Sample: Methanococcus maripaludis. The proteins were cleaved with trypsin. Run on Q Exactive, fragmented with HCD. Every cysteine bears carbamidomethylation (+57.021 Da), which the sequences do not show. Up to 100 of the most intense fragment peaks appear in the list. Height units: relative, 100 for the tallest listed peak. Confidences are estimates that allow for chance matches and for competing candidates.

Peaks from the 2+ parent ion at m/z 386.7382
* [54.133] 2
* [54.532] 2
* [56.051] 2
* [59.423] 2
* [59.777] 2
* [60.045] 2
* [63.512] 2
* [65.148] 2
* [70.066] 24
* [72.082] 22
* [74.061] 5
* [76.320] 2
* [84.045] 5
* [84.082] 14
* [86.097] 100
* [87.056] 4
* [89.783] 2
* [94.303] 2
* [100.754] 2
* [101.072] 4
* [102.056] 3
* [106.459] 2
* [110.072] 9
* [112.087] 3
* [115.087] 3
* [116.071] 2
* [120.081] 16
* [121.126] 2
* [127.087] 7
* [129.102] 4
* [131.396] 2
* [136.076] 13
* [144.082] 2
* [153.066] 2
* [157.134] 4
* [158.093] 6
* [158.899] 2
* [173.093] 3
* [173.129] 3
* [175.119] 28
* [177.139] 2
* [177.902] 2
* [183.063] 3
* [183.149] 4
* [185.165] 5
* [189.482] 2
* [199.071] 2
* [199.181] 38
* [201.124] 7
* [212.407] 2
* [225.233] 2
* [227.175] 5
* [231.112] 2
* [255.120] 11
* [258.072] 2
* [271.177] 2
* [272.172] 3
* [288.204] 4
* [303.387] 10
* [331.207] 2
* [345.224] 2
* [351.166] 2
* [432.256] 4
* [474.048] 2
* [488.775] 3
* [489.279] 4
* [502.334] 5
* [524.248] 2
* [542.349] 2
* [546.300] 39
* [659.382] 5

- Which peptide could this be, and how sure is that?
  LLGGSGLR
ID confidence: firm
Not ruled out: none found

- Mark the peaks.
  imm S 60.05, imm L/I 86.10, imm R-17 112.09, y1-17 158.09, y1 175.12, a2 199.18, b2 227.18, y2-17 271.18, y2 288.20, y3 345.22, y4 432.26, y5 489.28, y6 546.30, y7 659.38

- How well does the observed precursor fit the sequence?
  Error +2.0 ppm vs. calculated m/z 386.7374.

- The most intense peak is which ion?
  The ion at m/z 86.097 is imm L/I, corresponding to the immonium ion of leucine or isoleucine.

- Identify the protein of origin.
  5-formaminoimidazole-4-carboxamide-1-(beta)-D-ribofuranosyl 5'-monophosphate synthetase (purP, Q6LXH8), residues 131 to 138.